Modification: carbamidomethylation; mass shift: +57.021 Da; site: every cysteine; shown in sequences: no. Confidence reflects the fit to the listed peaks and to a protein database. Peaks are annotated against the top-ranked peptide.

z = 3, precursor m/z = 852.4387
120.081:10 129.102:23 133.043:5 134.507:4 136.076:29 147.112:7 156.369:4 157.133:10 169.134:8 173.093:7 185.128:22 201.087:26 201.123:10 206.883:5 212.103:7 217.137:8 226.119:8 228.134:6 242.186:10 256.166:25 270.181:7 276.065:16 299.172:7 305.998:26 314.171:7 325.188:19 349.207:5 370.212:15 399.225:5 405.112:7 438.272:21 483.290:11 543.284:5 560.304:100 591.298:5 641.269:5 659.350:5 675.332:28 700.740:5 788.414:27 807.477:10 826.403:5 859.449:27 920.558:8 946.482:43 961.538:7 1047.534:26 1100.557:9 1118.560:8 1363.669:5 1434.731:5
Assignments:
ion	m/z
y_5	560.304
y_9	946.482
y_6	675.332
y_8	859.449
y_7	788.414
int(EA)	201.087
y_10	1047.534
b_3	256.166
y_1-H2O	129.102
b_2	185.128
int(PQVL)	438.272
int(LNP)	325.188
int(CD)	276.065
b_5	483.290
b_8	807.477
a_2	157.133
y_11-H2O	1100.557
y_11	1118.560
int(PQ)	226.119
b_9	920.558
int(AT)	173.093
y_1	147.112
int(ALN)	299.172
int(NP)	212.103
int(LN)	228.134
immonium C(cam)	133.043
y_5-NH3	543.284
y_3	349.207
Plausible peptides:
1) ALALNPQVLLCDEATSALDPNTTK: 99%
Modified residues: only the fixed ones | Molecular formula: C109H183N29O39S | Calculated mass: 2554.2949 Da | Share of listed intensity explained: 72% | Backbone bonds with an ion: 14 of 23 | From protein: Methionine import ATP-binding protein MetN (metN, Q18C09) | Location: 150-173 | Neutral mass: 2554.294 Da | Residues the ladder does not order: A1-L2, L4-N5, P6-V8, L10-E13, P20-N21

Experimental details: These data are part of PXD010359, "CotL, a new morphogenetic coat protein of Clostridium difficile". Organism: Clostridioides difficile 630. Recorded for this sample: strain: 630; material: spores; extract: total spore proteins, urea 8 M. Protease: trypsin. Peptides were fragmented with HCD and the spectra were recorded on Q Exactive HF.